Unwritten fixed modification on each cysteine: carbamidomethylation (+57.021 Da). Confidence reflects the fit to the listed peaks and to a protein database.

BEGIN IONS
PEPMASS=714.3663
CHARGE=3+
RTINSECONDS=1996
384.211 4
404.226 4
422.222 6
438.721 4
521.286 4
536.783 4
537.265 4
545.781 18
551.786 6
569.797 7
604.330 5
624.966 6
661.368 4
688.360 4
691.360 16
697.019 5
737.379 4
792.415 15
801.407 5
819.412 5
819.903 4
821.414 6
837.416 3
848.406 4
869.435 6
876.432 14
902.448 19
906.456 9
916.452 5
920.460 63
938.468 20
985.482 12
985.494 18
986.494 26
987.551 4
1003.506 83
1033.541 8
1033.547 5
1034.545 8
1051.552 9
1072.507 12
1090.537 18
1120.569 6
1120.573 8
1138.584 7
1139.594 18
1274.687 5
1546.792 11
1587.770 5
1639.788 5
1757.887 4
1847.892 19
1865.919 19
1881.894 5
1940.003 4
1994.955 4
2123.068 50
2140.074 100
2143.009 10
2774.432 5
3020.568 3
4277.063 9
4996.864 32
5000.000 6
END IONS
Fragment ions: 661.368 = y(5); 688.360 = y(11)^2+; 869.435 = y(14)^2+; 1865.919 = y(15); 404.226 = b(3); 848.406 = b(14)^2+; 1881.894 = b(15); 1994.955 = b(16); 1847.892 = y(15)-H2O
Sequence: FKQPHQTLNEEQSQWIK
Estimated confidence: 90%
Modified residues: none
Chemical formula: C96H145N27O29
Error: +3.2 ppm
Explained intensity: 8%
Backbone bonds with an ion: 7 of 16
Measured neutral mass: 2140.077 Da

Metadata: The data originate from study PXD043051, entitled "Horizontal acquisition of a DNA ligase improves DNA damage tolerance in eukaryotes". The sample analysed here came from Adineta vaga. Experimental condition: material: whole animal soluble protein extract. Digestion of the proteins employed trypsin. Acquisition instrument: timsTOF Pro.